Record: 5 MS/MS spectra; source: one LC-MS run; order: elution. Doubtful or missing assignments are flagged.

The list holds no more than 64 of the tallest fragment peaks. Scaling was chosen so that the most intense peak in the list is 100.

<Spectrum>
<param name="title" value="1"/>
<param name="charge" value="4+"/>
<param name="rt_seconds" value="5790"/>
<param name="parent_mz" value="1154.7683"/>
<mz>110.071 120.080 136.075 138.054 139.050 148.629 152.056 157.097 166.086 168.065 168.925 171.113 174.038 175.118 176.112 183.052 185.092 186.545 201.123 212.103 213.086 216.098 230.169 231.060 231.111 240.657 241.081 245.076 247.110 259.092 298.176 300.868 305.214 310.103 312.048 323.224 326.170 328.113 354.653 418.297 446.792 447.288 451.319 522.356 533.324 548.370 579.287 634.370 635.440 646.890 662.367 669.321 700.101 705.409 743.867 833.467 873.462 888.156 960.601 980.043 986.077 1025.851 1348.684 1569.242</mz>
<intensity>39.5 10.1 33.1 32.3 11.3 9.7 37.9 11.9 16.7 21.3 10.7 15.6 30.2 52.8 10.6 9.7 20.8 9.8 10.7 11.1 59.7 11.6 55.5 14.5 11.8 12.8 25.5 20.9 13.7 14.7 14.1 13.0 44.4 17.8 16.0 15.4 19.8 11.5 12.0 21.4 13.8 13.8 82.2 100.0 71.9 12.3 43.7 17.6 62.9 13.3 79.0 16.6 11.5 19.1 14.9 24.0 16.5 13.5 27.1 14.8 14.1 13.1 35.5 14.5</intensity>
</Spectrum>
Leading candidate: (tmtpro)-IDEPNT(ph)PYHNM(ox)IGDDEDAYSDSEGNEVM(ox)TPDILAK(tmtpro) (low); (tmtpro)-IDEPNTPY(ph)HNM(ox)IGDDEDAYSDSEGNEVM(ox)TPDILAK(tmtpro) (very low)
Peak assignments (best match): y1 451.32; y2 522.36; y3 635.44; y6 960.60; b1 418.30; b2 533.32; b3 662.37; b5 873.46; a3 634.37; internal PDI 326.17; imm. H 110.07; imm. Y 136.08; tag ion 305.21

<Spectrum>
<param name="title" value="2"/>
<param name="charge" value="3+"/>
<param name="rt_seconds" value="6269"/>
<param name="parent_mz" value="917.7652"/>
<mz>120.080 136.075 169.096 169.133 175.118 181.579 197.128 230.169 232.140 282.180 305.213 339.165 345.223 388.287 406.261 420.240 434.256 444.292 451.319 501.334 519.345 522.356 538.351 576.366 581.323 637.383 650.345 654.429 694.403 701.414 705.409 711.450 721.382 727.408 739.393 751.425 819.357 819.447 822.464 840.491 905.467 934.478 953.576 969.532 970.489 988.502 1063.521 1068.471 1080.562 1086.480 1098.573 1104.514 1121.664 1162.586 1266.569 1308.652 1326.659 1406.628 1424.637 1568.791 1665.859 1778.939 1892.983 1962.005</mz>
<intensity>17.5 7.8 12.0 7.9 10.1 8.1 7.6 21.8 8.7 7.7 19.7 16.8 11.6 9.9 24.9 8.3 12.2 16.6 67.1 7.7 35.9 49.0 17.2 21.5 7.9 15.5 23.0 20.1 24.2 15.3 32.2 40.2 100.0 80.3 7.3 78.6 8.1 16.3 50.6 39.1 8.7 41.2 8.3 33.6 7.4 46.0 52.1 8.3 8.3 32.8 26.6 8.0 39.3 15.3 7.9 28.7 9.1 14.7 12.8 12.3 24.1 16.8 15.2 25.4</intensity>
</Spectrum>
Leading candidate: (tmtpro)-EFS(ph)APST(ph)PTGTLEFAGGDAK(tmtpro) (medium); (tmtpro)-EFSAPS(ph)T(ph)PTGTLEFAGGDAK(tmtpro) (very low)
From protein: AHNAK nucleoprotein (Ahnak, E9Q616) | Position in protein: 5561-5580
Peak assignments (best match): y1 451.32; y2 522.36; y3 637.38; y4 694.40; y5 751.43; y6 822.46; y7 969.53; y8 1098.57; b1 434.26; b2 581.32; b4 819.36; y8-18 1080.56; b3-98 650.35; b4-98 721.38; b6-98 905.47; b7-98 1086.48; a1 406.26; imm. F 120.08; tag ion 305.21

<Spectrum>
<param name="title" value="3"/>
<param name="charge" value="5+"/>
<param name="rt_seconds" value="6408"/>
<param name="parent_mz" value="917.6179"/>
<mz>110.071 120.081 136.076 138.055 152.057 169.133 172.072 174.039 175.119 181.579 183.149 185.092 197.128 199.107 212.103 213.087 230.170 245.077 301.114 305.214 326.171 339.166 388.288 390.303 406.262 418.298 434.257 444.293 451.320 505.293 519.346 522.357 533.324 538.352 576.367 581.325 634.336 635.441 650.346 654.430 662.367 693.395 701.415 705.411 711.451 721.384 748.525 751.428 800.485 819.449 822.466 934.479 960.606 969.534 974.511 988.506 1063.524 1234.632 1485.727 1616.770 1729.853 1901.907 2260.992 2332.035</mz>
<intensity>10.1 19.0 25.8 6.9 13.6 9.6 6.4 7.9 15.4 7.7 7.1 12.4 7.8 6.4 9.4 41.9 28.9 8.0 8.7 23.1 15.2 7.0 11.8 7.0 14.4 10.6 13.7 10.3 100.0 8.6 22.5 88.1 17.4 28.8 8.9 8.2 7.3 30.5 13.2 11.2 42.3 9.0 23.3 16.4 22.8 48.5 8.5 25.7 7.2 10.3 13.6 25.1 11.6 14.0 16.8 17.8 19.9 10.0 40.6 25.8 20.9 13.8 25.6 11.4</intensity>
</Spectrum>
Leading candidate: (tmtpro)-IDEPNTPYHNMIGDDEDAYSDSEGNEVMT(ph)PDILAK(tmtpro) (medium); (tmtpro)-IDEPNTPYHNMIGDDEDAYS(ph)DSEGNEVMTPDILAK(tmtpro) (very low); (tmtpro)-IDEPNTPYHNMIGDDEDAYSDS(ph)EGNEVMTPDILAK(tmtpro) (very low)
Peak assignments (best match): y1 451.32; y2 522.36; y3 635.44; y4 748.53; y6 960.61; b1 418.30; b2 533.32; b3 662.37; b6 974.51; b8 1234.63; b10 1485.73; b11 1616.77; b12 1729.85; b14 1901.91; b17 2260.99; b18 2332.04; a1 390.30; internal GN 172.07; internal PD-28 185.09; internal TP 199.11; internal PN 212.10; internal PD 213.09; internal DE 245.08; internal EGN 301.11; internal PDI 326.17; imm. H 110.07; imm. Y 136.08; tag ion 305.21

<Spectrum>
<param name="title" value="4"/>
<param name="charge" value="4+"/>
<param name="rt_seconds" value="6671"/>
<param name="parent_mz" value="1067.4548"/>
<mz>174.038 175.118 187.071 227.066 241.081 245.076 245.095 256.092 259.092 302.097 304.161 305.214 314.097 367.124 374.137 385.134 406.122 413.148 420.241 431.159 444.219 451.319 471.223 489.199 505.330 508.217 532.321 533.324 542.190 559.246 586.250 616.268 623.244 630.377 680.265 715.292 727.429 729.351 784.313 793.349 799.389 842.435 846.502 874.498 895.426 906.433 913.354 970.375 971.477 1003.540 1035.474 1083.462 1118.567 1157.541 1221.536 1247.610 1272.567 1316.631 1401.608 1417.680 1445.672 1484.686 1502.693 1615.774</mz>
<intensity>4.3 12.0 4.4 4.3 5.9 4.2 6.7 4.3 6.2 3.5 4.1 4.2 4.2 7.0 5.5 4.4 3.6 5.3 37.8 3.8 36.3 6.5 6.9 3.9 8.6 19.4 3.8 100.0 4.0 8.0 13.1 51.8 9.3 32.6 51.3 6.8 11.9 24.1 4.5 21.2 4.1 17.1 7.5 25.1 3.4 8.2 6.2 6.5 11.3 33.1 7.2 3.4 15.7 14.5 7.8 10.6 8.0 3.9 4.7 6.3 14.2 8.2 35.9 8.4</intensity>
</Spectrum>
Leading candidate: (tmtpro)-DLPPFEDES(ph)EGLLGTEGPM(ox)EEEEDGEELIGDGM(ox)ER (high)
Mods: a TMTpro tag on the N-terminus, phosphorylation on S9, oxidation on M19 and oxidation on M33 | Monoisotopic mass: 4265.7878 Da | From protein: DNA replication licensing factor MCM2 (Mcm2, P97310) | Position in protein: 45-79
Peak assignments: y1 175.12; y2 304.16; y4 508.22; y5 623.24; y6 680.27; y7 793.35; y8 906.43; y9 1035.47; y11 1221.54; b1 420.24; b2 533.32; b3 630.38; b4 727.43; b5 874.50; b6 1003.54; b7 1118.57; b8 1247.61; y4-64 444.22; y5-64 559.25; y6-64 616.27; y7-64 729.35; y8-64 842.44; y9-64 971.48; y11-64 1157.54; y12-64 1272.57; y13-64 1401.61; b9-98 1316.63; b10-98 1445.67; b11-98 1502.69; b12-98 1615.77; a2 505.33; a5 846.50; internal EG 187.07; internal ED-18 227.07; internal EE-18 241.08; internal ED 245.08; internal PM(ox) 245.10; internal EE 259.09; internal EDG 302.10; internal PM(ox)E 374.14; internal EGPM(ox) 431.16; internal PPFE 471.22; internal PFED 489.20; internal PPFED 586.25; internal PPFEDE 715.29; tag ion 305.21

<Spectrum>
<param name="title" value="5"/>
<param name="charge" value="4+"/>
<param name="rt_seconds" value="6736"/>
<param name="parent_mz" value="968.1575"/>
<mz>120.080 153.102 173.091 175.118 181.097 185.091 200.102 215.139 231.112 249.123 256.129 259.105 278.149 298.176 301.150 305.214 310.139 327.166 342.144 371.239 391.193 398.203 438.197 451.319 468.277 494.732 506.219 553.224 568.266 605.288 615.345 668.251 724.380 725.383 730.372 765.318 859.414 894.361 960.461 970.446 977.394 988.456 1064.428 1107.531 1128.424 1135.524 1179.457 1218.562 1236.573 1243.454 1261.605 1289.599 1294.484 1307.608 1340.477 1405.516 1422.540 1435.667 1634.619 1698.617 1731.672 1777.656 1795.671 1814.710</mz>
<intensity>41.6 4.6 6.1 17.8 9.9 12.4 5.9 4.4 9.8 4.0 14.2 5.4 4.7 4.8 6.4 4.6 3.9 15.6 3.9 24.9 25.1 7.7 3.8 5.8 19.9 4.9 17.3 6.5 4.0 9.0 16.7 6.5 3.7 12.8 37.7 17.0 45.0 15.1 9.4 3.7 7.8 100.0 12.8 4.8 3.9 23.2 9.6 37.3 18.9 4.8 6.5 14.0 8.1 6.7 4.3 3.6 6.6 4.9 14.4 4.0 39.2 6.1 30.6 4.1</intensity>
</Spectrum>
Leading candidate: (tmtpro)-YFDEEFTAQMITIT(ph)PPDQDDSM(ox)EC(cam)VDSER (medium); (tmtpro)-YFDEEFTAQMIT(ph)ITPPDQDDSM(ox)EC(cam)VDSER (very low)
From protein: RAC-alpha serine/threonine-protein kinase (Akt1, P31750) | Position in protein: 437-465
Peak assignments (best match): y1 175.12; y3 391.19; y4 506.22; y5 605.29; y6 765.32; y7 894.36; y9 1128.42; y10 1243.45; y14 1698.62; y15 1795.67; b1 468.28; b2 615.35; b3 730.37; b4 859.41; b5 988.46; b6 1135.52; b7 1236.57; b8 1307.61; b9 1435.67; y8-64 977.39; y9-64 1064.43; y10-64 1179.46; y11-64 1294.48; y11-18 1340.48; y12-64 1422.54; y14-64 1634.62; y15-64 1731.67; y15-18 1777.66; b5-18 970.45; b7-18 1218.56; b8-18 1289.60; a5 960.46; a6 1107.53; internal TA 173.09; internal AQ 200.10; internal IT 215.14; internal FT-18 231.11; internal FT 249.12; internal TAQ 301.15; internal PPD 310.14; internal PPDQ 438.20; internal PPDQD 553.22; internal PPDQDD 668.25; imm. F 120.08; tag ion 305.21

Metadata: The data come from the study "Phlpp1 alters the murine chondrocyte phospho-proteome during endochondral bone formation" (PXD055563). The sample was taken from Mus musculus. The sample: material: chondrocytes; extract: phosphopeptide enriched (Fe-NTA); fraction: 01. The digesting enzyme was trypsin. These spectra were measured on Orbitrap Fusion Lumos.